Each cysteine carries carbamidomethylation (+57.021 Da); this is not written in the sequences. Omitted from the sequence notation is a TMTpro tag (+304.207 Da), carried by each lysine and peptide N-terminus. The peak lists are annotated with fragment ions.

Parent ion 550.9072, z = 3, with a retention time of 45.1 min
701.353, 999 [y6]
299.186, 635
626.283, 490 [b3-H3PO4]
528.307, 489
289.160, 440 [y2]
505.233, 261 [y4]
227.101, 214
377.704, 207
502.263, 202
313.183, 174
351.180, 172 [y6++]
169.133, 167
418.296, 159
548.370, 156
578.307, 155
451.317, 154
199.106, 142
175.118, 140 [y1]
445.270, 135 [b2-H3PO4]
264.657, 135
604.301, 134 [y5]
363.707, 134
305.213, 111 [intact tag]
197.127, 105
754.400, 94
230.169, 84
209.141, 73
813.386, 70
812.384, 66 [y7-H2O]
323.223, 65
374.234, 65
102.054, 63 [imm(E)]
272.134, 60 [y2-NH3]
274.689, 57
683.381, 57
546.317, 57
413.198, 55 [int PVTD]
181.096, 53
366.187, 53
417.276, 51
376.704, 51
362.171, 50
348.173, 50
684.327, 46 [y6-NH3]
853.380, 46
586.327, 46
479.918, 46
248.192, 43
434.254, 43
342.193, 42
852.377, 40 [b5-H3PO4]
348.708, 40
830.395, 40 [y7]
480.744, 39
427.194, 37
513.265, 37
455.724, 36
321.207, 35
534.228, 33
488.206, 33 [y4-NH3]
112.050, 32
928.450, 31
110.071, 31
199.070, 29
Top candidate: S(ph)AT(ph)PEPVTDNR
Chance of being right: 0.98
Runners-up: none found
Modified residues: phosphorylation on S1 and phosphorylation on T3; Elemental formula: C56[13C]7H106N16[15N]2O29P2; Backbone bonds with an ion: 6 of 10

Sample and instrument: The sample: fraction: 1. Proteins were subjected to digestion with trypsin. Fragment ions were generated by HCD.